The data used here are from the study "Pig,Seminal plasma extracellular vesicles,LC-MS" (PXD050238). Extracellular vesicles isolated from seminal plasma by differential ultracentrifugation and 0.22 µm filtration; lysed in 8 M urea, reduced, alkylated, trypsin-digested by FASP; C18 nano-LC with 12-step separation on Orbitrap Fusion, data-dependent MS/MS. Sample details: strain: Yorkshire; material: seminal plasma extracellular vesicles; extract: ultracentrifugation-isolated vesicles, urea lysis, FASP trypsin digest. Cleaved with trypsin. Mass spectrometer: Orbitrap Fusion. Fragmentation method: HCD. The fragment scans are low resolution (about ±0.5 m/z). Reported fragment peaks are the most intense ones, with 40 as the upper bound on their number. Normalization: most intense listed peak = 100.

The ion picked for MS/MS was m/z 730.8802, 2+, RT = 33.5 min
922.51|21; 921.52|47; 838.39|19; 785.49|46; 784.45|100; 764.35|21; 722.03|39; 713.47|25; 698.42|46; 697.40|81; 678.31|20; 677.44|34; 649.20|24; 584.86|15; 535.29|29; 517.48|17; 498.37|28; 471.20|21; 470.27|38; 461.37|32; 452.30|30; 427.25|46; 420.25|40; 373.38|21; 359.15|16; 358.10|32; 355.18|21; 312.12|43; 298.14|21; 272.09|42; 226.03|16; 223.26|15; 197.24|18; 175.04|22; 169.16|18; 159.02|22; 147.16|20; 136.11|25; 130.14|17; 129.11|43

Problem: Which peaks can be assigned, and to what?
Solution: 175.04 [y1]; 272.09 [y2]; 298.14 [b3]; 427.25 [b4]; 461.37 [y8^2]; 677.44 [b6]; 697.40 [y6]; 698.42 [y6+i]; 722.03 [parent-18^2]; 764.35 [b7]; 784.45 [y7]; 785.49 [y7+i]; 921.52 [y8]; 922.51 [y8+i]

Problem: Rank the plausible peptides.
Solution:
1) [Gln->pyro-Glu]-QSVELHSPQSLPR, probability 99%